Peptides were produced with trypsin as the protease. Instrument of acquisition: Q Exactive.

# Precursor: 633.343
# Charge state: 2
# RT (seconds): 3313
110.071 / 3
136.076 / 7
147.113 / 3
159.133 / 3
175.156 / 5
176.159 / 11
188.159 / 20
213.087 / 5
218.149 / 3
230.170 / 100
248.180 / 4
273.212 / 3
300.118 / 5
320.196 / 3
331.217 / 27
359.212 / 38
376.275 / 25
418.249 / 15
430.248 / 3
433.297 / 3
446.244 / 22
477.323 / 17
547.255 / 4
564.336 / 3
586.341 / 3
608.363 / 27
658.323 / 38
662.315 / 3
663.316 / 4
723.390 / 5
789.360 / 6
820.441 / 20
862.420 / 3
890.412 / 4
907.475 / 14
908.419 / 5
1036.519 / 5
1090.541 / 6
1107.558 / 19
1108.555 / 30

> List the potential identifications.
[TMT6plex]-ESPDMTK[TMT6plex]
Chance of being right: 0.99
Competing matches: none

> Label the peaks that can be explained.
int. PD = 213.087, intact tag = 230.170, int. SPD = 300.118, a1 = 331.217, b1 = 359.212, y1 = 376.275, a2 = 418.249, b2 = 446.244, y2 = 477.323, y3 = 608.363, b4 = 658.323, y4 = 723.390, b5 = 789.360, y5 = 820.441, a6 = 862.420, b6 = 890.412, y6 = 907.475

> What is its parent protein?
Nucleolysin TIAR (TIAL1, Q01085), residues 277 to 283.

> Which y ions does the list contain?
y1, y2, y3, y4, y5 and y6.

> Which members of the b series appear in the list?
b1, b2, b4, b5 and b6.